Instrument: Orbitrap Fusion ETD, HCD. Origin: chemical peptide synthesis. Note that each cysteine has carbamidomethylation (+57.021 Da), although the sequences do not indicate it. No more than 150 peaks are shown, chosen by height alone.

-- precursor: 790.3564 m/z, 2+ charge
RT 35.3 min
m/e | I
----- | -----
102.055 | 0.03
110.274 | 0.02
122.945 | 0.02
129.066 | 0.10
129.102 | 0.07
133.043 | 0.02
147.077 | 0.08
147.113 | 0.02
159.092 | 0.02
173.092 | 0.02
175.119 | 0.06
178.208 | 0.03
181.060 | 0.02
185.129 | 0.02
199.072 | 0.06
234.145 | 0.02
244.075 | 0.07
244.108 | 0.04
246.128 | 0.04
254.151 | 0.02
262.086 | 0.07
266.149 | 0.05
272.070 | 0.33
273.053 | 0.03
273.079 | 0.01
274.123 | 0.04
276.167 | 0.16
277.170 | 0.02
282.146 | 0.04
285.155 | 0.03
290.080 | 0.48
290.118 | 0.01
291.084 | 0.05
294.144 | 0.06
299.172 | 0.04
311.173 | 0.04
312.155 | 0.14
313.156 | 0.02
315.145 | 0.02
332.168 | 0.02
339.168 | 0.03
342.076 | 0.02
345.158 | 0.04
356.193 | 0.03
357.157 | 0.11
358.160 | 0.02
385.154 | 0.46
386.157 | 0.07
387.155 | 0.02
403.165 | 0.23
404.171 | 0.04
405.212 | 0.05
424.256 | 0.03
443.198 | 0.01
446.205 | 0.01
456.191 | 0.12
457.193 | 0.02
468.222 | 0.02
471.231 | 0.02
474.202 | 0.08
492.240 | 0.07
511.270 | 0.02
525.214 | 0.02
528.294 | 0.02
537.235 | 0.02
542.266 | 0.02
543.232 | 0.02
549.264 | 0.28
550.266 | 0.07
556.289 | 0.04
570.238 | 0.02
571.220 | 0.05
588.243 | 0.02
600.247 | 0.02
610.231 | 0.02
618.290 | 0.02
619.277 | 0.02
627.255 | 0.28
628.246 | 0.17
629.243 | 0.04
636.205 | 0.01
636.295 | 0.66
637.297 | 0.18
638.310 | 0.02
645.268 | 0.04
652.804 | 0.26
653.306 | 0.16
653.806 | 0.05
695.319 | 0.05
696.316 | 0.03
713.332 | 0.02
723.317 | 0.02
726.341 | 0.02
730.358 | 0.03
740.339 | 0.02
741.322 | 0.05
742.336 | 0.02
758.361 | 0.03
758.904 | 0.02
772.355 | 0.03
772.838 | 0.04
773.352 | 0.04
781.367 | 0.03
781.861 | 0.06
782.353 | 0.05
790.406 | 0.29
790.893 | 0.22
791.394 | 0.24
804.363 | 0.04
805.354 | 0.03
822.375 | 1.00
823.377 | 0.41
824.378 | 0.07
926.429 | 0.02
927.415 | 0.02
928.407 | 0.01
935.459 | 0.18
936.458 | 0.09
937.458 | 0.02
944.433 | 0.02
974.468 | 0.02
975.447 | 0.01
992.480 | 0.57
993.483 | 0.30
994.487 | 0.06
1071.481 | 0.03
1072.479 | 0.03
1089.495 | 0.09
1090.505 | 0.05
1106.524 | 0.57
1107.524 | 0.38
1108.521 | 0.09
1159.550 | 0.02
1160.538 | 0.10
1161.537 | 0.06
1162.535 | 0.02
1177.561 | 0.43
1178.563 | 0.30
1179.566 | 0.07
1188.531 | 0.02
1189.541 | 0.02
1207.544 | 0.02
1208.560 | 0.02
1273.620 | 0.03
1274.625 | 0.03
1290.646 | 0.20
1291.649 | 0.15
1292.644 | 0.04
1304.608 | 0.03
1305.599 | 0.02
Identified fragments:
175.119	y1
276.167	y2
405.212	y3
492.240	y4
549.264	y5
636.295	y6
822.375	y7
935.459	y8
992.480	y9
1106.524	y10
1177.561	y11
1290.646	y12
290.080	b2
403.165	b3
474.202	b4
588.243	b5
645.268	b6
944.433	b8
618.290	y6-H2O
804.363	y7-H2O
805.354	y7-NH3
974.468	y9-H2O
975.447	y9-NH3
1089.495	y10-NH3
1159.550	y11-H2O
1160.538	y11-NH3
1273.620	y12-NH3
272.070	b2-H2O
385.154	b3-H2O
456.191	b4-H2O
570.238	b5-H2O
571.220	b5-NH3
627.255	b6-H2O
628.246	b6-NH3
740.339	b7-H2O
741.322	b7-NH3
102.055	a1
262.086	a2
446.205	a4
185.129	int LA
246.128	int CL-CO
274.123	int CL
285.155	int NGL
299.172	int LAN
345.158	int CLA
356.193	int LANG
471.231	int NGLW
133.043	C(cam) immonium
159.092	W immonium
277.170	y2 13C
291.084	b2 13C
386.157	b3-H2O 13C
387.155	b3-H2O 13C2
404.171	b3 13C
457.193	b4-H2O 13C
550.266	y5 13C
629.243	b6-NH3 13C
637.297	y6 13C
638.310	y6 13C2
742.336	b7-NH3 13C
823.377	y7 13C
824.378	y7 13C2
936.458	y8 13C
937.458	y8 13C2
993.483	y9 13C
994.487	y9 13C2
1090.505	y10-NH3 13C
1107.524	y10 13C
1108.521	y10 13C2
1161.537	y11-NH3 13C
1162.535	y11-NH3 13C2
1178.563	y11 13C
1179.566	y11 13C2
1274.625	y12-NH3 13C
1291.649	y12 13C
1292.644	y12 13C2
Possible sequences:
1) ECLANGLWSGSETR 90%
Modifications: only the fixed ones
Chemical formula: C65H102N20O24S
Mass error: -7.2 ppm
Matched intensity: 75%
Cleavages seen: 12 of 13
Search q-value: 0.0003
Precursor neutral mass: 1578.698 Da